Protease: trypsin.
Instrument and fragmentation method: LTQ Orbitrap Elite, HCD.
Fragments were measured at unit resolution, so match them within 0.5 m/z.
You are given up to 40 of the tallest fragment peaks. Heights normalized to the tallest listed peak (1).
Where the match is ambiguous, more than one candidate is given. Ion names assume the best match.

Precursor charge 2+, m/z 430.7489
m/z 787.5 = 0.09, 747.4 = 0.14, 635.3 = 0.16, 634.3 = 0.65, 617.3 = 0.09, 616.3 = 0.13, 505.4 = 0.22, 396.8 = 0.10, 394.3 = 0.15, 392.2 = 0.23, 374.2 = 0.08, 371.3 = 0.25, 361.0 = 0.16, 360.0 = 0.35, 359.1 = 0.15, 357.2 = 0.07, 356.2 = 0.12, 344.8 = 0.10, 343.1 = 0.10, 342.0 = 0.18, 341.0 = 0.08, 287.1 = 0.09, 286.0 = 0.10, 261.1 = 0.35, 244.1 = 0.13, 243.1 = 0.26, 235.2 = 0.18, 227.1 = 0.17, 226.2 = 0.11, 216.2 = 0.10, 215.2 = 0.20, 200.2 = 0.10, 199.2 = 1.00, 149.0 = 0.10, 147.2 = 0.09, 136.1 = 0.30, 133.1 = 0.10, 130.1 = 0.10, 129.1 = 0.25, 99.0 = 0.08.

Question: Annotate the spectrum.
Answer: 147.2 (y1 +K); 261.1 (y2 +N); 392.2 (y3 +M); 505.4 (y4 +L); 634.3 (y5 +E); 747.4 (y6 +I); 227.1 (b2 +LI); 356.2 (b3 +E); 129.1 (y1-H2O); 243.1 (y2-H2O); 616.3 (y5-H2O); 199.2 (a2); 635.3 (y5 isotope)

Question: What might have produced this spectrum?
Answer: LIELMNK (prob. 0.99)